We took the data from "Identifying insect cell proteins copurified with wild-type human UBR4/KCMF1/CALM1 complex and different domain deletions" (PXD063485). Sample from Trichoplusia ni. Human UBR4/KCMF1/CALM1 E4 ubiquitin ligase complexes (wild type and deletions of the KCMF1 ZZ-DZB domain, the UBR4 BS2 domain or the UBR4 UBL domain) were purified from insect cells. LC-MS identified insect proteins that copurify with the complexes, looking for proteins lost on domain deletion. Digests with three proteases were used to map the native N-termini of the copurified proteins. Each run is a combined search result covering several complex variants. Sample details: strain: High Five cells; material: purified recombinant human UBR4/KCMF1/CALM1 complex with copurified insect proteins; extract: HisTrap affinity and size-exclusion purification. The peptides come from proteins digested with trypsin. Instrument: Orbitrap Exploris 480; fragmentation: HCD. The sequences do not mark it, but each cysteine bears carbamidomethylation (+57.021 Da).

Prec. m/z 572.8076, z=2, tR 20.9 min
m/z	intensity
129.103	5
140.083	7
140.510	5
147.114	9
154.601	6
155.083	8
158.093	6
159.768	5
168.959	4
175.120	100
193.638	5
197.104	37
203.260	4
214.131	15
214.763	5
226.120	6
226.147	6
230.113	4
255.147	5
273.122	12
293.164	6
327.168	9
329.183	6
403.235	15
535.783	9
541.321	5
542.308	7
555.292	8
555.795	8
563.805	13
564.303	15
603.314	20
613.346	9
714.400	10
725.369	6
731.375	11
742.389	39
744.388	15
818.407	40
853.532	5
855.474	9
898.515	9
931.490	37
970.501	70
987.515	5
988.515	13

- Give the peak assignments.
  - 175.120: y1
- 403.235: y3
- 603.314: y5
- 731.375: y6
- 818.407: y7
- 931.490: y8
- 214.131: b2
- 542.308: b5
- 613.346: b6
- 742.389: b7
- 855.474: b8
- 970.501: b9
- 158.093: y1-NH3
- 273.122: y2-NH3
- 535.783: y9-NH3 2+
- 197.104: b2-NH3
- 725.369: b7-NH3
- 563.805: p-H2O 2+
- 564.303: p-NH3 2+
- 329.183: LSQ internal

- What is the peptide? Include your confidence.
  GRLSQAEIDR
Conf.: 0.99